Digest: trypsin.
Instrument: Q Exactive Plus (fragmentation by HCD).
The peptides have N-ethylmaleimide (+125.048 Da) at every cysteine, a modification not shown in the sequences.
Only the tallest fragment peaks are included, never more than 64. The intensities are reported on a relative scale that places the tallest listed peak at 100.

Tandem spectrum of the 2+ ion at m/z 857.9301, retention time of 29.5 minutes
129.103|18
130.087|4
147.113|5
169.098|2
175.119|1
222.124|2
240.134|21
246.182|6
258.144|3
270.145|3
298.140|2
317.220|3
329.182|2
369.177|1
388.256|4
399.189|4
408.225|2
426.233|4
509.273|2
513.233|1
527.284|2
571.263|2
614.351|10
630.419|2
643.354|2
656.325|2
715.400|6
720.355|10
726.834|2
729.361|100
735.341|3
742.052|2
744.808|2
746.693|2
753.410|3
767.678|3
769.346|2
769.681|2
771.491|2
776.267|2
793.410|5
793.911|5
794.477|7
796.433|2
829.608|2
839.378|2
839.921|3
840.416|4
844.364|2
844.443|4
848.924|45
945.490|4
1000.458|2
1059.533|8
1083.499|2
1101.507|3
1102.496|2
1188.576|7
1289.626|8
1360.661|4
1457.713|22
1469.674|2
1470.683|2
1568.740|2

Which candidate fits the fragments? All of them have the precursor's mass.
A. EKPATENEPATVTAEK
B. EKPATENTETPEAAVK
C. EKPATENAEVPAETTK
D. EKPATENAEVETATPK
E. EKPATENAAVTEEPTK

Final answer: B, EKPATENTETPEAAVK.

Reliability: 99%
Peak annotations: 147.113 y1+, 246.182 y2+, 317.220 y3+, 388.256 y4+, 614.351 y6+, 715.400 y7+, 844.443 y8+, 945.490 y9+, 1059.533 y10+, 1188.576 y11+, 1289.626 y12+, 1360.661 y13+, 1457.713 y14+, 729.361 y14++, 793.410 y15++, 258.144 b2+, 426.233 b4+, 527.284 b5+, 656.325 b6+, 1000.458 b9+, 1101.507 b10+, 1469.674 b14+, 735.341 b14++, 1568.740 b15+, 129.103 y1-H2O+, 130.087 y1-NH3+, 720.355 y14-H2O++, 240.134 b2-H2O+, 408.225 b4-H2O+, 509.273 b5-H2O+, 1083.499 b10-H2O+, 726.834 b14-NH3++, 848.924 p-H2O++, 169.098 PA internal, 270.145 PAT internal, 298.140 PEA internal, 369.177 PEAA internal, 399.189 PATE internal, 513.233 PATEN internal, 793.911 y15++ M+1, 1470.683 b14+ M+1